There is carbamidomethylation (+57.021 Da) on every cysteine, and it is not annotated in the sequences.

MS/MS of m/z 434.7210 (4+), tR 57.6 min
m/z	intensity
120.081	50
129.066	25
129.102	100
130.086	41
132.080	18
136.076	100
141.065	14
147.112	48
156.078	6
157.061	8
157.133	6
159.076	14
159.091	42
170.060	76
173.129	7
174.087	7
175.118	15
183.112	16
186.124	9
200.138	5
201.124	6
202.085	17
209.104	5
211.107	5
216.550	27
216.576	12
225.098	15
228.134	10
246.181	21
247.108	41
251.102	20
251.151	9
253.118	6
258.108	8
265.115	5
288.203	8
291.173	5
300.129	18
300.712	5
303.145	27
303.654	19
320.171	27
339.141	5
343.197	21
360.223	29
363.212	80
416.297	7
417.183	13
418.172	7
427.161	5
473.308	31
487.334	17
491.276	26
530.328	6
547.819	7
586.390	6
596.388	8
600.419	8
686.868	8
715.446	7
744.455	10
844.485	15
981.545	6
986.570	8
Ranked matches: {"EYADYLHEDLAIRK": 0.99}
PTMs: none
Chemical formula: C78H118N20O25
Calculated monoisotopic mass: 1734.8577 Da
Precursor mass error: -1.6 ppm
Intensity explained: 32%
Cleavages seen: 9 of 13
Taxon: Streptococcus mutans
Peaks accounted for:
129.102 → y1-H2O
130.086 → y1-NH3
136.076 → Y immonium
147.112 → y1
200.138 → y3-NH3 2+
265.115 → a2
300.712 → y5 2+
416.297 → y3
487.334 → y4
491.276 → y8 2+
547.819 → y9 2+
600.419 → y5
686.868 → y11 2+
715.446 → y6
844.485 → y7
981.545 → y8

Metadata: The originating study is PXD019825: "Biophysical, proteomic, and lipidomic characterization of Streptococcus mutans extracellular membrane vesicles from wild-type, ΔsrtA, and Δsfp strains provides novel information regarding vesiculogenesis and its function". Derived from Streptococcus mutans serotype C. Recorded for this sample: material: cytoplasmic membrane; medium: Terleckyj defined medium; genotype: wild type. The peptides result from digestion with trypsin. Spectra were acquired on Q Exactive HF.